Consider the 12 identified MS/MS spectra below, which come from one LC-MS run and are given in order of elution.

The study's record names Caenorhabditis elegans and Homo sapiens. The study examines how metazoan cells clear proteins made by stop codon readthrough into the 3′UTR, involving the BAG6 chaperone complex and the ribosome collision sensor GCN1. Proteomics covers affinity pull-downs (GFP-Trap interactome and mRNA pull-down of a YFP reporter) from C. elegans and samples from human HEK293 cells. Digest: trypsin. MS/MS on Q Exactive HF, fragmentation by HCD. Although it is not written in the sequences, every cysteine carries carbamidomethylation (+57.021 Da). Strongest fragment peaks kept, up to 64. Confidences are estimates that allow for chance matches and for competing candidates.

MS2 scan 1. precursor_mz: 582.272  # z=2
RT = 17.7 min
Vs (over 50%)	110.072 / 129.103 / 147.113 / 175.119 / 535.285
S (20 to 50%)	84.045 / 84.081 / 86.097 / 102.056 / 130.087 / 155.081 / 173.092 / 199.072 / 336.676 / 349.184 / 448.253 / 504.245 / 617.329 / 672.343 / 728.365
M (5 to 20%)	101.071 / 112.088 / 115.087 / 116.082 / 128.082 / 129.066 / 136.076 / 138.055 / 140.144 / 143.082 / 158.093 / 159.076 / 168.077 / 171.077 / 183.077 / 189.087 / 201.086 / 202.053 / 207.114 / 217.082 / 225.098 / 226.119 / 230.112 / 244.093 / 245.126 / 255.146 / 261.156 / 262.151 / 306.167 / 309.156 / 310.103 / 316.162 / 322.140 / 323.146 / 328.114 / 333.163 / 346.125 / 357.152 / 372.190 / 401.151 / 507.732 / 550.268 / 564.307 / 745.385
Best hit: EAAM[+15.9949]QLDQNK, probability 0.99
Formula: C46H78N14O19S
Calculated monoisotopic mass: 1162.5288 Da
Species: Caenorhabditis elegans
Peak assignments:
mz,ion
147.113,y(1)
261.156,y(2)
504.245,y(4)
617.329,y(5)
745.385,y(6)
201.086,b(2)
129.103,y(1)-H2O
130.087,y(1)-NH3
372.190,y(3)-NH3
728.365,y(6)-NH3
183.077,b(2)-H2O
401.151,b(4)-H2O
102.056,a(1)
173.092,a(2)
84.045,imm E-H2O
84.081,imm K-NH3
86.097,imm L/I
101.071,imm Q

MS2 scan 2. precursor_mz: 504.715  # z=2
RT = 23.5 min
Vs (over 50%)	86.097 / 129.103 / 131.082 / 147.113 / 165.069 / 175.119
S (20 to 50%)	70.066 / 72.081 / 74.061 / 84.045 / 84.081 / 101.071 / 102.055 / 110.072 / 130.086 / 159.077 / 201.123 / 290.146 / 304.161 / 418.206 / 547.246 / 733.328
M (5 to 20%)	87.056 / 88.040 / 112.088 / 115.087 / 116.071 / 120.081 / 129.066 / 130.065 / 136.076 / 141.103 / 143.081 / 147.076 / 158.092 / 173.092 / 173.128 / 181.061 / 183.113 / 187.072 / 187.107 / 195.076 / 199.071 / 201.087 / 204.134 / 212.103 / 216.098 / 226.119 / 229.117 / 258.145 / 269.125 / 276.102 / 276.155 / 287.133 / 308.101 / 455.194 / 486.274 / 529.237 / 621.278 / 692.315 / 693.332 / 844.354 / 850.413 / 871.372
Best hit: M[+15.9949]QWENER, probability 0.99
Formula: C41H61N13O15S
Calculated monoisotopic mass: 1007.4131 Da
Species: Caenorhabditis elegans
Peak assignments:
mz,ion
175.119,y(1)
304.161,y(2)
418.206,y(3)
547.246,y(4)
733.328,y(5)
276.102,b(2)
158.092,y(1)-NH3
287.133,y(2)-NH3
529.237,y(4)-H2O
844.354,y(6)-NH3
212.103,b(2)-CH4SO
84.045,imm E-H2O
87.056,imm N
101.071,imm Q
102.055,imm E
112.088,imm R-NH3

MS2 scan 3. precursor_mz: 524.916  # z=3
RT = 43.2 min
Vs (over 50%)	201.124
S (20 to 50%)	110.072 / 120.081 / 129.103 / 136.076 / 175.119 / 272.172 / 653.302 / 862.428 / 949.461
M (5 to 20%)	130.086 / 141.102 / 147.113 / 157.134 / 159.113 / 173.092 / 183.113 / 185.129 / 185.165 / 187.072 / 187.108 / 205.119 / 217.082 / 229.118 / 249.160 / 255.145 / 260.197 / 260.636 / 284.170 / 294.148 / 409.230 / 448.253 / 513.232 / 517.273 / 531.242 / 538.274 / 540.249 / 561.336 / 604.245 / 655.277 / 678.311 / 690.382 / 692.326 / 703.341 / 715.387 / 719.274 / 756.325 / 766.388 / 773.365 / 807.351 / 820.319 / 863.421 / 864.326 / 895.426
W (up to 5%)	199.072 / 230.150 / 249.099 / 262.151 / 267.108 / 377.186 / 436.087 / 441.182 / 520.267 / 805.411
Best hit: KGEESFEIDEHPR, probability 0.99
Formula: C67H101N19O25
Calculated monoisotopic mass: 1571.7216 Da
Species: Caenorhabditis elegans
Peak assignments:
mz,ion
175.119,y(1)
272.172,y(2)
409.230,y(3)
205.119,y(3)^2
538.274,y(4)
653.302,y(5)
766.388,y(6)
895.426,y(7)
531.242,b(5)
678.311,b(6)
807.351,b(7)
255.145,y(2)-NH3
520.267,y(4)-H2O
260.636,y(4)-H2O^2
513.232,b(5)-H2O
110.072,imm H
120.081,imm F
Probably co-isolated: DLTDYM[+15.9949]M[+15.9949]K, 2+, precursor 524.72. Ions: y(1) 147.113, b(2) 229.118, y(2) 294.148, y(3) 441.182, y(4) 604.245, y(5) 719.274, y(6) 820.319

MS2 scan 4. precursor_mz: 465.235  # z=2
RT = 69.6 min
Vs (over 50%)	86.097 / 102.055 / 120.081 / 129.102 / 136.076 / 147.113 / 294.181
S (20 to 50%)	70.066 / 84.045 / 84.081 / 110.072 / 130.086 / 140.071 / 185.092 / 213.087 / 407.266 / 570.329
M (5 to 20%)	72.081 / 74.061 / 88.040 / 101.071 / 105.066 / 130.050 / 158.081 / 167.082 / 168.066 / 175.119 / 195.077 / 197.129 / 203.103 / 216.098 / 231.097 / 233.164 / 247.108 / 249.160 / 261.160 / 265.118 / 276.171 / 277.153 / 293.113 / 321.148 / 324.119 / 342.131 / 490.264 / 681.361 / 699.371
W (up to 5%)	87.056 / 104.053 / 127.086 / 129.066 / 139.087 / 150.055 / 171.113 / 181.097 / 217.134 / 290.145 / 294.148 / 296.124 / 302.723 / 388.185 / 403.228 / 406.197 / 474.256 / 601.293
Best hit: ETEYLFK, probability 0.99
Formula: C44H64N8O14
Calculated monoisotopic mass: 928.4542 Da
Species: Caenorhabditis elegans
Peak assignments:
mz,ion
147.113,y(1)
294.181,y(2)
407.266,y(3)
570.329,y(4)
699.371,y(5)
231.097,b(2)
129.102,y(1)-H2O
130.086,y(1)-NH3
276.171,y(2)-H2O
277.153,y(2)-NH3
681.361,y(5)-H2O
213.087,b(2)-H2O
342.131,b(3)-H2O
102.055,a(1)
203.103,a(2)
233.164,int LF-CO
261.160,int LF
265.118,int EY-CO
293.113,int EY
388.185,int EYL-H2O
406.197,int EYL
74.061,imm T
84.045,imm E-H2O
84.081,imm K-NH3
86.097,imm L/I
120.081,imm F
136.076,imm Y

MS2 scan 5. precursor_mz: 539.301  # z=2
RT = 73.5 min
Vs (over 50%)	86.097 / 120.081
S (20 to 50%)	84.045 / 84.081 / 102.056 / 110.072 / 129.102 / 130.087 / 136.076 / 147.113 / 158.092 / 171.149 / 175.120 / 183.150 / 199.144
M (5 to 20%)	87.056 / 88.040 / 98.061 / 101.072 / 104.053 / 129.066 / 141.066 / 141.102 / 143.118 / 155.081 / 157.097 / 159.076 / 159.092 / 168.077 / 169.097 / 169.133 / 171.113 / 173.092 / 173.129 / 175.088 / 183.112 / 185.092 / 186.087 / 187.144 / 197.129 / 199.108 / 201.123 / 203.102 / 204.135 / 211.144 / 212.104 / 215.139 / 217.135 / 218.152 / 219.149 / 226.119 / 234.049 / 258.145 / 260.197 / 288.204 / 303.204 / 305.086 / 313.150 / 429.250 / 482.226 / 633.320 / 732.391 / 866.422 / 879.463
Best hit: VVFVGDSAVGK, probability 0.99
Formula: C49H80N12O15
Calculated monoisotopic mass: 1076.5866 Da
Peak assignments:
mz,ion
147.113,y(1)
204.135,y(2)
303.204,y(3)
633.320,y(7)
732.391,y(8)
879.463,y(9)
199.144,b(2)
129.102,y(1)-H2O
130.087,y(1)-NH3
171.149,a(2)
258.145,int SAV
84.081,imm K-NH3
88.040,imm D
120.081,imm F

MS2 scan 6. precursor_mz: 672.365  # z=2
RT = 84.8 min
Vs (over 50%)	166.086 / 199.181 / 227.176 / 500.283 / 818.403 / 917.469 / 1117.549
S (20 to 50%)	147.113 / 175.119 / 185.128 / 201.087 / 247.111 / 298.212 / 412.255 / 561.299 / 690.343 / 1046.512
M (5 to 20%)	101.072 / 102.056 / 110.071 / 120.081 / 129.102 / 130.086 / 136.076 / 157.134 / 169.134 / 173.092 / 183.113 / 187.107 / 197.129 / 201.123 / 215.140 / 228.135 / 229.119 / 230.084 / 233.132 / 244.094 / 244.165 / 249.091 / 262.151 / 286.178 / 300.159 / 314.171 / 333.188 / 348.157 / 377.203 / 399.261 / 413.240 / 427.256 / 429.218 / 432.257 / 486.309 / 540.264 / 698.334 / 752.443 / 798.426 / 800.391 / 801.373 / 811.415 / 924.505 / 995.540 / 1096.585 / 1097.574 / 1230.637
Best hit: ILAEVQEEVASR, probability 0.99
Formula: C57H98N16O21
Calculated monoisotopic mass: 1342.7092 Da
Species: Caenorhabditis elegans
Peak assignments:
mz,ion
175.119,y(1)
262.151,y(2)
333.188,y(3)
432.257,y(4)
561.299,y(5)
690.343,y(6)
818.403,y(7)
917.469,y(8)
1046.512,y(9)
1117.549,y(10)
1230.637,y(11)
227.176,b(2)
298.212,b(3)
427.256,b(4)
800.391,y(7)-H2O
801.373,y(7)-NH3
199.181,a(2)
399.261,a(4)
157.134,int LA-CO
173.092,int AE-CO
185.128,int LA
201.087,int AE
201.123,int EV-CO
228.135,int VQ
229.119,int EV
314.171,int LAE
413.240,int LAEV
101.072,imm Q
102.056,imm E
Probably co-isolated: VM[+15.9949]TALLGTYTEK, 2+, precursor 671.85. Ions: y(1) 147.113, b(2) 247.111, b(3) 348.157, y(3) 377.203, y(4) 540.264, y(6) 698.334, y(7) 811.415, y(8) 924.505, y(9) 995.540, y(10) 1096.585

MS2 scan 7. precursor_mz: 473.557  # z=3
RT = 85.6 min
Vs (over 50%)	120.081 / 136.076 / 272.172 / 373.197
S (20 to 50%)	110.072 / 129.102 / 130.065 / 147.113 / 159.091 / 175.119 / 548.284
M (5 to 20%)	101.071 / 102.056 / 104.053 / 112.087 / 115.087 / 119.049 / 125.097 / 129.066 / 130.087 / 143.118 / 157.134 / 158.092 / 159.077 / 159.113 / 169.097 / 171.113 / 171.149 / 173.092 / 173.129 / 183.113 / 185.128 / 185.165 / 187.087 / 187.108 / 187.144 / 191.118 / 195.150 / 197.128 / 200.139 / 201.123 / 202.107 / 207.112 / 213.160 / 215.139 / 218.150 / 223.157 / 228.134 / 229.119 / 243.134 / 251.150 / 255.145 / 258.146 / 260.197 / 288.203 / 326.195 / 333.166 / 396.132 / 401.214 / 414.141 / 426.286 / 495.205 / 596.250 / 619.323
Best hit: EM[+15.9949]HVTWAFEPR, probability 0.99
Formula: C64H91N17O18S
Calculated monoisotopic mass: 1417.6449 Da
Species: Caenorhabditis elegans
Peak assignments:
mz,ion
175.119,y(1)
272.172,y(2)
401.214,y(3)
548.284,y(4)
619.323,y(5)
414.141,b(3)
158.092,y(1)-NH3
255.145,y(2)-NH3
396.132,b(3)-H2O
495.205,b(4)-H2O
596.250,b(5)-H2O
102.056,a(1)
104.053,imm M
110.072,imm H
112.087,imm R-NH3
120.081,imm F
159.091,imm W

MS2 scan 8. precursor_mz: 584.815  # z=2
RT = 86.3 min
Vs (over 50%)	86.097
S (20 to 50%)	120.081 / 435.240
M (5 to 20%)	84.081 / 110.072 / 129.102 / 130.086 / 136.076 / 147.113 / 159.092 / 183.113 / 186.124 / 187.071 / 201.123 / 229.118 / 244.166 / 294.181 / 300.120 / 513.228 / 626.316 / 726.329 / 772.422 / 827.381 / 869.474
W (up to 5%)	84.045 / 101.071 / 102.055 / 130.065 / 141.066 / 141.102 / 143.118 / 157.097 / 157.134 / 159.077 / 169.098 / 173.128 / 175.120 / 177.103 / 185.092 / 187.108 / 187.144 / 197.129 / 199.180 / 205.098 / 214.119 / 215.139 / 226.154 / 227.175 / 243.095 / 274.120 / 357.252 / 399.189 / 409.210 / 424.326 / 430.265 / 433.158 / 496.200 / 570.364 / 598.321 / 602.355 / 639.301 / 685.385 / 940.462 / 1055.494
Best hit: ADIPSDVNLPK, probability 0.99
Formula: C51H85N13O18
Calculated monoisotopic mass: 1167.6136 Da
Species: Caenorhabditis elegans
Peak assignments:
mz,ion
147.113,y(1)
244.166,y(2)
357.252,y(3)
570.364,y(5)
685.385,y(6)
772.422,y(7)
869.474,y(8)
435.240,y(8)^2
187.071,b(2)
129.102,y(1)-H2O
130.086,y(1)-NH3
226.154,y(2)-H2O
159.077,a(2)
157.097,int PS-CO
185.092,int PS
186.124,int VN-CO
214.119,int VN
300.120,int PSD
399.189,int PSDV
513.228,int PSDVN
626.316,int PSDVNL
84.081,imm K-NH3
86.097,imm L/I
Probably co-isolated: LDITSTEDFK, 2+, precursor 584.79. Ions: b(2) 229.118, y(2) 294.181, y(3) 409.210, y(5) 639.301, y(6) 726.329, y(7) 827.381, y(8) 940.462, y(9) 1055.494

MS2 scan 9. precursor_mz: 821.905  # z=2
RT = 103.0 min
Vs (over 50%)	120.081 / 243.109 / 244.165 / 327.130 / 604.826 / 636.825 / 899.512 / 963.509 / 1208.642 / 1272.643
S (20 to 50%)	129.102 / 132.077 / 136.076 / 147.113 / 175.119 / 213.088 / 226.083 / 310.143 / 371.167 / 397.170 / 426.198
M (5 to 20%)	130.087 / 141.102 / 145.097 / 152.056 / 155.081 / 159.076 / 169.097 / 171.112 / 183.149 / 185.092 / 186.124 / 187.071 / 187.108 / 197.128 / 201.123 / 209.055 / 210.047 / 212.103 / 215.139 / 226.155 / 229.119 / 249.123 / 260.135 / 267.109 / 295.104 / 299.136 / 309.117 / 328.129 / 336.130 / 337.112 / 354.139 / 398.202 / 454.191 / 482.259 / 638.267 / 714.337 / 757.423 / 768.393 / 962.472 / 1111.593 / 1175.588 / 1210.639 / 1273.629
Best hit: NQQPPDPNGILFM[+15.9949]R, probability 0.90
Formula: C71H111N21O22S
Calculated monoisotopic mass: 1641.7933 Da
Species: Caenorhabditis elegans
Peak assignments:
mz,ion
175.119,y(1)
963.509,y(8)
482.259,y(8)^2
1175.588,y(10)
1272.643,y(11)
636.825,y(11)^2
243.109,b(2)
371.167,b(3)
899.512,y(8)-CH4SO
1111.593,y(10)-CH4SO
1208.642,y(11)-CH4SO
604.826,y(11)-CH4SO^2
226.083,b(2)-NH3
354.139,b(3)-NH3
310.143,int PPD
327.130,int DPN
120.081,imm F

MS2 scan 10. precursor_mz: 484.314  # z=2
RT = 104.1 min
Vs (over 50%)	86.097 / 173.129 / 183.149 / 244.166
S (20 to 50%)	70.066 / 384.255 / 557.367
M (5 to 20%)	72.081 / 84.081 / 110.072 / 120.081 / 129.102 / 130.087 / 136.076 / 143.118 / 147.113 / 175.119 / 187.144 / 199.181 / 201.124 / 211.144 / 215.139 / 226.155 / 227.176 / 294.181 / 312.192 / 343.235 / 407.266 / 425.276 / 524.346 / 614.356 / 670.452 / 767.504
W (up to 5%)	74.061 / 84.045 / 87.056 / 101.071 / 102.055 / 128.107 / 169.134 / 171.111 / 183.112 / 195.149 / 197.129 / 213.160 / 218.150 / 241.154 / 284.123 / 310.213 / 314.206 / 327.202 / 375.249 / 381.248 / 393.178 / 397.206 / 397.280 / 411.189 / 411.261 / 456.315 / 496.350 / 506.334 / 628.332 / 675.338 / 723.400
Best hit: SIPITIVPK, probability 0.99
Formula: C46H82N10O12
Calculated monoisotopic mass: 966.6114 Da
Species: Caenorhabditis elegans
Peak assignments:
mz,ion
147.113,y(1)
244.166,y(2)
343.235,y(3)
456.315,y(4)
557.367,y(5)
670.452,y(6)
767.504,y(7)
384.255,y(7)^2
201.124,b(2)
411.261,b(4)
129.102,y(1)-H2O
130.087,y(1)-NH3
226.155,y(2)-H2O
375.249,y(7)-H2O^2
183.112,b(2)-H2O
173.129,a(2)
169.134,int VP-CO
183.149,int IP-CO
187.144,int IT-CO
197.129,int VP
211.144,int IP
213.160,int IV
215.139,int IT
294.181,int PIT-H2O
310.213,int IVP
312.192,int PIT
314.206,int TIV
425.276,int IPIT
524.346,int PITIV
70.066,imm P
72.081,imm V
74.061,imm T
84.081,imm K-NH3
86.097,imm L/I

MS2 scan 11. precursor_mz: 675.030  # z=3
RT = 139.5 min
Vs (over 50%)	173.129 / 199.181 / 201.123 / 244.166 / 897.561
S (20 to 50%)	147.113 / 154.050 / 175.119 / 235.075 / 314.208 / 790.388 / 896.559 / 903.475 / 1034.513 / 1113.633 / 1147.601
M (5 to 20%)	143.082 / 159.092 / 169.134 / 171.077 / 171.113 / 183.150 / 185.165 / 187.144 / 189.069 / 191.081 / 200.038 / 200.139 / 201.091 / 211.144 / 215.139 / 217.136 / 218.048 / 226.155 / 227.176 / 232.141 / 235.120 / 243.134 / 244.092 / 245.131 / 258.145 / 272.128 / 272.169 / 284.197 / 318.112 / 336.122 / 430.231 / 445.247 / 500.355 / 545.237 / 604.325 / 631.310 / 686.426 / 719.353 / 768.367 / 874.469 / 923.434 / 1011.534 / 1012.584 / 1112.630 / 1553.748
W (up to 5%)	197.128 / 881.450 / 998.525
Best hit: IIGMENIQIHPTAFVDPK, probability 0.90
Formula: C92H147N23O26S
Calculated monoisotopic mass: 2022.0608 Da
Species: Caenorhabditis elegans
Peak assignments:
mz,ion
147.113,y(1)
244.166,y(2)
874.469,y(8)
1011.534,y(9)
227.176,b(2)
284.197,b(3)
226.155,y(2)-H2O
881.450,b(8)-H2O
199.181,a(2)
318.112,int GME
631.310,int PTAFVD

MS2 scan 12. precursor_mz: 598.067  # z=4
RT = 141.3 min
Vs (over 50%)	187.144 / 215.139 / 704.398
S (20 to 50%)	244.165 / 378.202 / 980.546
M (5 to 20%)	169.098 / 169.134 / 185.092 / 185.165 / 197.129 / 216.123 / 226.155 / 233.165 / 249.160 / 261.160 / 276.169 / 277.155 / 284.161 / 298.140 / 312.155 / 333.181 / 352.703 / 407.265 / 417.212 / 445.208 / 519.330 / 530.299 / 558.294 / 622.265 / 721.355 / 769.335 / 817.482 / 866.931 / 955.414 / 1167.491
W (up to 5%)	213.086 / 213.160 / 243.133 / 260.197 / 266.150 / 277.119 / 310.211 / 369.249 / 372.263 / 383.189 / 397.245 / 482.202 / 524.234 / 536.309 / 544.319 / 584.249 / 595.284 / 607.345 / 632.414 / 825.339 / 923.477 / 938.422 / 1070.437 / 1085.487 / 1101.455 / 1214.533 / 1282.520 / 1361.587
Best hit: SPVIFIGTGEHIDDFEIFKPK, probability 0.90
Formula: C113H169N25O32
Calculated monoisotopic mass: 2388.2365 Da
Species: Caenorhabditis elegans
Peak assignments:
mz,ion
244.165,y(2)
372.263,y(3)
519.330,y(4)
632.414,y(5)
866.931,y(15)^2
923.477,y(16)^2
185.092,b(2)
284.161,b(3)
397.245,b(4)
544.319,b(5)
226.155,y(2)-H2O
266.150,b(3)-H2O
369.249,a(4)